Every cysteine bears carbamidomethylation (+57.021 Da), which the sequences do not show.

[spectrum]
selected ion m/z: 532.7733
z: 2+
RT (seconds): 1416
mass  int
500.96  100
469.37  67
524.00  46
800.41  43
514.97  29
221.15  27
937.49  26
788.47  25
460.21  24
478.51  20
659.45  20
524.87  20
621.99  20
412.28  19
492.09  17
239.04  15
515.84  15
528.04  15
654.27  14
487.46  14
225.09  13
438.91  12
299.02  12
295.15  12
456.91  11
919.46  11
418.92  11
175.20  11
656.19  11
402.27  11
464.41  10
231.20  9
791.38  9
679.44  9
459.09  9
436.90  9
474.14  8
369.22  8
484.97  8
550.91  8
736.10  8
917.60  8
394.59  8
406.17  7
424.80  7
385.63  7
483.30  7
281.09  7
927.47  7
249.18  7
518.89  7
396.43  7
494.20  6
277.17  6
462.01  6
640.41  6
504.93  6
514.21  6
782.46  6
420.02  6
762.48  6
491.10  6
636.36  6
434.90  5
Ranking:
- M[Oxidation]EEEKVKR (probable, 90%)
Bonds covered: 6 of 7 | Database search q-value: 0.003 | From protein: Titin (TTN, A0ABM5EUM0) | Position in protein: 10317-10324 | Species: Pogona vitticeps | Order not fixed by the main ion series: E4-K5
Annotation: 175.20 (y(1)); 249.18 (a(2)); 277.17 (b(2)); 402.27 (y(3)); 406.17 (b(3)); 524.00 (precursor-H2O^2); 659.45 (y(5)); 762.48 (b(6)); 788.47 (y(6)); 917.60 (y(7))

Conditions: The specimen is from Pogona vitticeps. Digestion was done with trypsin. Instrument for these spectra: Orbitrap Fusion Lumos. Expect fragment mass errors of up to 0.5 m/z.